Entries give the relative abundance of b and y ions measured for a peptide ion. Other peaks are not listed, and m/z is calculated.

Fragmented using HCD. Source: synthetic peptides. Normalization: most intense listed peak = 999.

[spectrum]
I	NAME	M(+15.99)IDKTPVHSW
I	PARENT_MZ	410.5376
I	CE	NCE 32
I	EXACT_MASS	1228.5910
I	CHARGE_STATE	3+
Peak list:
205.097 559 (y1)
261.127 160 (b2)
292.129 589 (y2)
313.158 649 (y5 2+)
376.154 180 (b3)
401.212 110 (b7 2+)
429.188 929 (y3)
485.243 50 (y8 2+)
504.249 110 (b4)
513.258 20 (b9 2+)
528.257 300 (y4)
605.296 80 (b5)
625.309 999 (y5)
726.357 170 (y6)
801.417 110 (b7)
969.479 30 (y8)

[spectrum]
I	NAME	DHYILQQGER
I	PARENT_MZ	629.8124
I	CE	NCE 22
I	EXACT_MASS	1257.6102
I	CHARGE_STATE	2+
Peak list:
175.119 60 (y1)
253.093 999 (b2)
304.162 20 (y2)
361.183 90 (y3)
416.156 609 (b3)
489.242 100 (y4)
503.769 20 (y8 2+)
529.241 340 (b4)
572.299 350 (y9 2+)
617.300 300 (y5)
642.325 180 (b5)
730.384 480 (y6)
770.383 60 (b6)
843.468 420 (y7)
898.442 40 (b7)
1006.532 589 (y8)
1084.506 30 (b9)

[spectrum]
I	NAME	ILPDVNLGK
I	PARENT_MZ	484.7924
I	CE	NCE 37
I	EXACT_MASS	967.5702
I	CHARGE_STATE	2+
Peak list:
147.113 130 (y1)
204.134 340 (y2)
227.175 270 (b2)
317.218 320 (y3)
371.708 849 (y7 2+)
431.261 380 (y4)
530.330 569 (y5)
645.357 739 (y6)
742.409 999 (y7)
855.493 20 (y8)

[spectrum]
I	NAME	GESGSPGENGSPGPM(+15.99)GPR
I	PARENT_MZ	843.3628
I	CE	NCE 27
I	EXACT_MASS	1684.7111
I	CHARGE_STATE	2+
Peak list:
187.071 20 (b2)
274.103 30 (b3)
329.193 40 (y3)
418.157 80 (b5)
515.210 10 (b6)
572.231 10 (b7)
573.281 30 (y5)
630.303 30 (y6)
634.788 999 (y13 2+)
678.304 90 (y14 2+)
701.274 30 (b8)
706.815 20 (y15 2+)
727.356 410 (y7)
750.331 50 (y16 2+)
814.388 50 (y8)
815.317 20 (b9)
871.409 100 (y9)
959.370 60 (b11)
985.452 100 (y10)
1114.495 30 (y11)
1171.516 50 (y12)
1268.569 280 (y13)

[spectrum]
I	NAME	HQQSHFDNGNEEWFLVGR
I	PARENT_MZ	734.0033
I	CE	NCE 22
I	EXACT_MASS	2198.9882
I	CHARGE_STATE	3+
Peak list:
232.140 400 (y2)
266.125 80 (b2)
309.641 120 (b5 2+)
331.209 240 (y3)
383.175 160 (b6 2+)
440.688 320 (b7 2+)
444.293 320 (y4)
497.710 280 (b8 2+)
526.221 240 (b9 2+)
583.242 440 (b10 2+)
591.361 559 (y5)
618.274 160 (b5)
647.763 719 (b11 2+)
712.285 999 (b12 2+)
777.441 599 (y6)
805.324 440 (b13 2+)
860.397 40 (y14 2+)
878.859 440 (b14 2+)
903.913 80 (y15 2+)
906.483 400 (y7)
935.401 440 (b15 2+)
967.943 200 (y16 2+)
984.935 280 (b16 2+)
1031.972 360 (y17 2+)
1035.526 240 (y8)
1149.569 120 (y9)
1206.590 160 (y10)
1320.633 120 (y11)
1435.660 120 (y12)